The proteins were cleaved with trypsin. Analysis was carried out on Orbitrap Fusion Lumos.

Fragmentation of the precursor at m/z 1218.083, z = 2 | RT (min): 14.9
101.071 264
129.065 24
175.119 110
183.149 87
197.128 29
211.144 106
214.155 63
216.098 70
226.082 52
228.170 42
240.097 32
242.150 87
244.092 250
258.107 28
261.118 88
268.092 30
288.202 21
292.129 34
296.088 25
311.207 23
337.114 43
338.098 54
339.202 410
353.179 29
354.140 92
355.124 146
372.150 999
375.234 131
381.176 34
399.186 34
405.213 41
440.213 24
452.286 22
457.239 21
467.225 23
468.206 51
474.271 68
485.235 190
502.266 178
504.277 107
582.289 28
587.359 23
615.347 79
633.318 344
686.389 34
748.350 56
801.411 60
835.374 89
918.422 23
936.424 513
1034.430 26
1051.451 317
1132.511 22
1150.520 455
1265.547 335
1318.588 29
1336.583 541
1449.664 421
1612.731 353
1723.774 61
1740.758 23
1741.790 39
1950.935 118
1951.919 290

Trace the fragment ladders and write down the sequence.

Precursor record: m/z 1218.083 | charge 2+ | neutral mass 2434.151 Da.

The y-ion series, read from the C-terminus, with a start of 19.018 (water plus a proton):
y1 175.119: +156.101 = R
y2 288.202: +113.083 = L/I
y3 375.234: +87.032 = S
y4 504.277: +129.043 = E
y5 633.318: +129.041 = E
y6 748.350: +115.032 = D
y7 835.374: +87.024 = S
y8 936.424: +101.050 = T
y9 1051.451: +115.027 = D
y10 1150.520: +99.069 = V
y11 1265.547: +115.027 = D
y12 1336.583: +71.036 = A
y13 1449.664: +113.081 = L/I
y14 1612.731: +163.067 = Y
y? 1950.935: +338.204 = an unread stretch
Remaining mass between the last y ion and MH+: 484.22 = an unread stretch

The b-ion series, read from the N-terminus, with a start of 1.007 (one proton):
b2 244.092: +243.085 = maybe D + Q, or E + N, or G + W; order not shown
b3 372.150: +128.058 = Q
b4 485.235: +113.085 = L/I
b5 582.289: +97.054 = P

Across the two ladders, b 582.289 to the complement of y 1612.731: 241.15 = maybe L/I + Q; order not shown

These singly charged ions give only part of the sequence: {243.085}QLP{241.15}YLADVDTSDEESLR. L = Leu or Ile.

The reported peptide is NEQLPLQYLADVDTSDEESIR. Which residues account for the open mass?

NE weighs 243.086, for the gap of 243.085.
LQ weighs 241.143, for the gap of 241.15.
The whole peptide comes to 2434.150 Da, against 2434.151 measured.

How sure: 99%
Fragment assignments: 101.071 -> Imm-Q, 175.119 -> y1, 183.149 -> internal LP-CO, 211.144 -> internal LP, 214.155 -> internal QL-CO, 216.098 -> a2, 226.082 -> b2-H2O, 240.097 -> internal EQ-H2O, 242.150 -> internal QL, 244.092 -> b2, 258.107 -> internal EQ, 288.202 -> y2, 292.129 -> internal QY, 339.202 -> internal QLP, 354.140 -> b3-H2O, 355.124 -> b3-NH3, 372.150 -> b3, 375.234 -> y3, 405.213 -> internal LQY, 452.286 -> internal QLPL, 457.239 -> a4, 467.225 -> b4-H2O, 468.206 -> b4-NH3, 485.235 -> b4, 502.266 -> internal PLQY, 504.277 -> y4, 582.289 -> b5, 615.347 -> internal PLQYL, 633.318 -> y5, 686.389 -> internal PLQYLA, 748.350 -> y6, 835.374 -> y7, 918.422 -> y8-H2O, 936.424 -> y8, 1034.430 -> y9-NH3, 1051.451 -> y9, 1132.511 -> y10-H2O, 1150.520 -> y10, 1265.547 -> y11, 1336.583 -> y12, 1449.664 -> y13, 1612.731 -> y14, 1723.774 -> y15-NH3, 1950.935 -> y17